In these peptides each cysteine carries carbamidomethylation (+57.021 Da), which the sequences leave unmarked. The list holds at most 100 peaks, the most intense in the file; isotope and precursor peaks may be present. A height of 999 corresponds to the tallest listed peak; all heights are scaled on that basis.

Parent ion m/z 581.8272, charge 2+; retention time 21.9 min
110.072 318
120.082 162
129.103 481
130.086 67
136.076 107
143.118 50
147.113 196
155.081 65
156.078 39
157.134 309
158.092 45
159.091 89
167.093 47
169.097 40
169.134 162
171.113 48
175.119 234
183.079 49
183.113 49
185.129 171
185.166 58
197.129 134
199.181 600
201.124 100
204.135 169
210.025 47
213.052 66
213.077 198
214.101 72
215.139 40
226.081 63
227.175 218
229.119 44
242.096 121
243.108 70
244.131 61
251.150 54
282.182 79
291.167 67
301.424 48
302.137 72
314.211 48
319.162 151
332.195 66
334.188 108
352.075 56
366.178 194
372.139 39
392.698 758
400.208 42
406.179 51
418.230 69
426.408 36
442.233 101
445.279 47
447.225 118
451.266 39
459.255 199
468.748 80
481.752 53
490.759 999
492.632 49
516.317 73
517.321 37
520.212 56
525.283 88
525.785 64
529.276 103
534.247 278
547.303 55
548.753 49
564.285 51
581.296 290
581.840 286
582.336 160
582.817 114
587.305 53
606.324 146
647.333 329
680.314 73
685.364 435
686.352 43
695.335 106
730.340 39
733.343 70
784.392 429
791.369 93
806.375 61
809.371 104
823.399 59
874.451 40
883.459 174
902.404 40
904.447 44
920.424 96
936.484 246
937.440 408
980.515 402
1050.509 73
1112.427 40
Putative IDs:
1. LLSDKFPASGK (0.99)
Modified residues: none; Calculated monoisotopic mass: 1161.6394 Da; Precursor error: +0.4 ppm; Explained intensity: 21%; Bonds covered: 8 of 10; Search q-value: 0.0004; Protein: Talin-1 isoform X1 (tln1, A0A8M2B1K5); Location: 1241-1251; Organism: Danio rerio; Observed mass: 1161.640 Da; Order taken from the database: D4-K5, P7-A8
Interpreted peaks: 199.181 a2, 129.103 y1-H2O, 936.484 y9, 227.175 b2, 459.255 y5, 147.113 y1, 204.135 y2, 120.082 immonium F, 606.324 y6, 442.233 y5-NH3, 525.283 y10^2, 468.748 y9^2, 130.086 y1-NH3, 291.167 y3, 525.785 y10^2 M+1, 314.211 b3

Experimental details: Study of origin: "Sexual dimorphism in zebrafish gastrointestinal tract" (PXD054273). Source organism: Danio rerio. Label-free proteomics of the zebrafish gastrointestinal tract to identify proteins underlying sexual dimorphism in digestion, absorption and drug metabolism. Conditions of this sample: material: gastrointestinal tract. Protein digestion was performed with trypsin. Recorded with HCD fragmentation (instrument: Q Exactive HF).